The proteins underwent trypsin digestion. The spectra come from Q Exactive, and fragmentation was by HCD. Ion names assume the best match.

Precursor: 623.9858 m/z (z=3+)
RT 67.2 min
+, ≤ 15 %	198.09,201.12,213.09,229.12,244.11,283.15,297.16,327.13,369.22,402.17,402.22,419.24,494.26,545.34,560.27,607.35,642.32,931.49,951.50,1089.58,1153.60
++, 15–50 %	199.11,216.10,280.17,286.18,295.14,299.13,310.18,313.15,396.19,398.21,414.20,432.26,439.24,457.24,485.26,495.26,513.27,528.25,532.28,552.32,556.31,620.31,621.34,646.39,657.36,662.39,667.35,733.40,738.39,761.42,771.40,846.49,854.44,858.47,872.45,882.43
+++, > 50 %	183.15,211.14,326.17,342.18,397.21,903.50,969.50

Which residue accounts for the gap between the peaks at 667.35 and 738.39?
The gap is 71.04, which matches alanine (A), residue mass 71.04.

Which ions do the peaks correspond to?
a2	183.15
b2	211.14
PTN-H2O internal	295.14
y2	310.18
PTN internal	313.15
PLD internal	326.17
b3	342.18
PLDA internal	397.21
PTNT internal	414.20
b4	439.24
y3	457.24
PTNTV internal	513.27
b5	552.32
y4	556.31
PLDAY internal	560.27
y5	657.36
b6	667.35
b7	738.39
y6	771.40
y7-H2O	854.44
y7	872.45
y8-H2O	951.50
y8	969.50

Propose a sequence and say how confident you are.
{"PIMPLDAYPTNTVFYK": "99%"}

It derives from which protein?
Flagellar attachment zone protein 1 conserved domain-containing protein (LMXM_26_1960, E9AYH6), residues 351 to 366.

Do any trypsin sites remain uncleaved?
Zero.

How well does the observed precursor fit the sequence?
The m/z calculates to 623.9867, so the error is -1.4 ppm.